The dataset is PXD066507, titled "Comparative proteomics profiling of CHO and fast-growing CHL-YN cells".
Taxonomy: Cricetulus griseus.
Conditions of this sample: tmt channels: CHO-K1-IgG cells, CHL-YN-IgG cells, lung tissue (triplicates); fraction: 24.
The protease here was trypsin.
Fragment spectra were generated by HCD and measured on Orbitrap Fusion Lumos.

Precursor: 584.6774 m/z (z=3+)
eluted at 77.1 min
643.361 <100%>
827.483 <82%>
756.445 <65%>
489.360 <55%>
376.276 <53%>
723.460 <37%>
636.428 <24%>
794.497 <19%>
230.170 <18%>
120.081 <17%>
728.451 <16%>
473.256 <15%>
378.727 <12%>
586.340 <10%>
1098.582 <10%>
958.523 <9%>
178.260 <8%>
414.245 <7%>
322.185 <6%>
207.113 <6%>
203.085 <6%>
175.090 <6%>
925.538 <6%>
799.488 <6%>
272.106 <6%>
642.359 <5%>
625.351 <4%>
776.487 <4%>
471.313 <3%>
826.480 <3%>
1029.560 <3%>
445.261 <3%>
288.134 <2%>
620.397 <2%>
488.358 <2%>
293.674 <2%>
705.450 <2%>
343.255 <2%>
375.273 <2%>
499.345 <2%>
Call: (tmt)-GGELGLAMASFLK(tmt) (0.99)
Precursor mass error: +2.6 ppm | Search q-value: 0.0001 | Neutral mass: 1751.010 Da
Marked peaks:
643.361 <100%> (b5)
827.483 <82%> (b7)
756.445 <65%> (b6)
489.360 <55%> (y2)
376.276 <53%> (y1)
723.460 <37%> (y4)
636.428 <24%> (y3)
794.497 <19%> (y5)
230.170 <18%> (cleaved tag)
120.081 <17%> (imm(F))
728.451 <16%> (a6)
473.256 <15%> (b3)
378.727 <12%> (none)
586.340 <10%> (b4)
1098.582 <10%> (b10-H2O)
958.523 <9%> (b8)
178.260 <8%> (none)
414.245 <7%> (none)
322.185 <6%> (none)
207.113 <6%> (none)
203.085 <6%> (internal AM)
175.090 <6%> (internal AM-CO)
925.538 <6%> (y6)
799.488 <6%> (a7)
272.106 <6%> (none)
642.359 <5%> (none)
625.351 <4%> (b5-H2O)
776.487 <4%> (y5-H2O)
471.313 <3%> (none)
826.480 <3%> (none)
1029.560 <3%> (b9)
445.261 <3%> (a3)
288.134 <2%> (none)
620.397 <2%> (none)
488.358 <2%> (none)
293.674 <2%> (none)
705.450 <2%> (y4-H2O)
343.255 <2%> (none)
375.273 <2%> (none)
499.345 <2%> (none)